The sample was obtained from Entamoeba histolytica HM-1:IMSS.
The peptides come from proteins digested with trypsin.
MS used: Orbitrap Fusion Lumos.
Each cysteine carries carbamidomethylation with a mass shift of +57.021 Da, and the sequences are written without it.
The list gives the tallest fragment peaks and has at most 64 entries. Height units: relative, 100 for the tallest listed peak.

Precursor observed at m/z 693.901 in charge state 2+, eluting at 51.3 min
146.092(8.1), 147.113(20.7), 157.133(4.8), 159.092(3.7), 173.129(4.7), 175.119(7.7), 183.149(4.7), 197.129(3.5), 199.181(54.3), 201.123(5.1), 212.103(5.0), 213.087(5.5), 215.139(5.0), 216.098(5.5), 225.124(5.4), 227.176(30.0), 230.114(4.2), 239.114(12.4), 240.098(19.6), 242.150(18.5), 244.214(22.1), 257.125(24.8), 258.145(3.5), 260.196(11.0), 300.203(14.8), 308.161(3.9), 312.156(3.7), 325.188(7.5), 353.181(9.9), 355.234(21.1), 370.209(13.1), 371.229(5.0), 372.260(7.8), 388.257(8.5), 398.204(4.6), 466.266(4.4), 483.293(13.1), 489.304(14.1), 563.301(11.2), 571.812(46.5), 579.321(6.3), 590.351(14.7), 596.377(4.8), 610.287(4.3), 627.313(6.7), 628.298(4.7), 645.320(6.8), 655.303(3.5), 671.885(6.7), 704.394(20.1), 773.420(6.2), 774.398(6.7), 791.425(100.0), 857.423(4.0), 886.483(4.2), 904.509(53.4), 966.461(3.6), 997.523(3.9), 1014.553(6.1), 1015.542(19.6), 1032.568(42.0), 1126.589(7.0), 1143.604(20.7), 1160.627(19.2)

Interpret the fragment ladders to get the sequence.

The precursor has m/z 693.901 and charge 2+, which gives a neutral mass of 1385.787 Da.

The y ladder begins at 19.018 (water plus a proton) and is read from the C-terminus:
y1 147.113: +128.095 = K
y2 260.196: +113.083 = L/I
y3 388.257: +128.061 = Q
y4 489.304: +101.047 = T
y5 590.351: +101.047 = T
y6 704.394: +114.043 = N
y7 791.425: +87.031 = S
y8 904.509: +113.084 = L/I
y9 1032.568: +128.059 = Q
y10 1160.627: +128.059 = Q
Taking the last y ion from MH+ leaves 226.17 = a mass that would fit L/I + L/I

Series: b; read from: N-terminus; start: a proton (1.007):
b2 227.176: +226.169 = a mass that would fit L/I + L/I
b3 355.234: +128.058 = Q
b4 483.293: +128.059 = Q
b5 596.377: +113.084 = L/I

The steps fix [226.169]QQLSNTTQLK, where a mass stands for residues that they leave open. Each L may be isoleucine.

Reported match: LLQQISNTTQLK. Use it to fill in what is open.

Gap 226.169 -> LL (226.168)
Its calculated mass is 1385.788 Da, and the precursor gives 1385.787.

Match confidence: secure, 99%
Explained peaks:
  791.425 y(7)
  199.181 a(2)
  904.509 y(8)
  571.812 y(10)-H2O^2
  1032.568 y(9)
  227.176 b(2)
  257.125 int(QQ)
  355.234 b(3)
  1143.604 y(10)-NH3
  147.113 y(1)
  704.394 y(6)
  1015.542 y(9)-NH3
  1160.627 y(10)
  242.150 int(LQ)
  590.351 y(5)
  489.304 y(4)
  370.209 int(LQQ)
  483.293 b(4)
  260.196 y(2)
  388.257 y(3)
  774.398 y(7)-NH3
  773.420 y(7)-H2O
  1014.553 y(9)-H2O
  216.098 int(NT)
  201.123 int(IS)
  371.229 y(3)-NH3
  212.103 int(TQ-H2O)
  596.377 b(5)
  173.129 int(IS-CO)
  466.266 b(4)-NH3
  230.114 int(TQ)